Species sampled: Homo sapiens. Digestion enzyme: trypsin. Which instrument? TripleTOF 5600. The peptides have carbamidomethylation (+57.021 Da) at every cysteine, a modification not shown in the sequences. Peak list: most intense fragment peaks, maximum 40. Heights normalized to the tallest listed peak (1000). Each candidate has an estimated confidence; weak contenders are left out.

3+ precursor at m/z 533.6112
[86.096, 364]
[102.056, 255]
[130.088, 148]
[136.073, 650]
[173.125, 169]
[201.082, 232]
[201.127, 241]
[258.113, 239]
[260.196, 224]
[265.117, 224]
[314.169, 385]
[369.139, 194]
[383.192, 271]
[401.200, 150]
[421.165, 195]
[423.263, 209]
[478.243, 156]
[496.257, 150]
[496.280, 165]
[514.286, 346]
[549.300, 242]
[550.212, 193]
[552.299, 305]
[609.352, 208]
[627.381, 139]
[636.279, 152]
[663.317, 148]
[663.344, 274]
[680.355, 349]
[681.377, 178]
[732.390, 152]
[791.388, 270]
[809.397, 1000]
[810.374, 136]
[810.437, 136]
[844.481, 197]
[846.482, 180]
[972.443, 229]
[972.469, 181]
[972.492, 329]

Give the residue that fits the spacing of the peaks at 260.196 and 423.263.
Measured gap 163.067 versus residue mass 163.063: a match to tyrosine (Y).

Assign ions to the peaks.
260.196 -> y2; 423.263 -> y3; 552.299 -> y4; 680.355 -> y5; 809.397 -> y6; 972.469 -> y7; 201.127 -> b2; 514.286 -> b5; 627.381 -> b6; 130.088 -> y1-NH3; 663.344 -> y5-NH3; 791.388 -> y6-H2O; 496.280 -> b5-H2O; 609.352 -> b6-H2O; 173.125 -> a2; 314.169 -> internal LAE; 401.200 -> internal SLAE; 550.212 -> internal YEQE; 86.096 -> immonium L/I; 102.056 -> immonium E; 136.073 -> immonium Y

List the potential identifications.
LSLAEIYEQEYIK
Confidence in the match: 99%

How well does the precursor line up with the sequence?
Computed m/z 533.6153, giving -7.6 ppm error.

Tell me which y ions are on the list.
y2, y3, y4, y5, y6 and y7.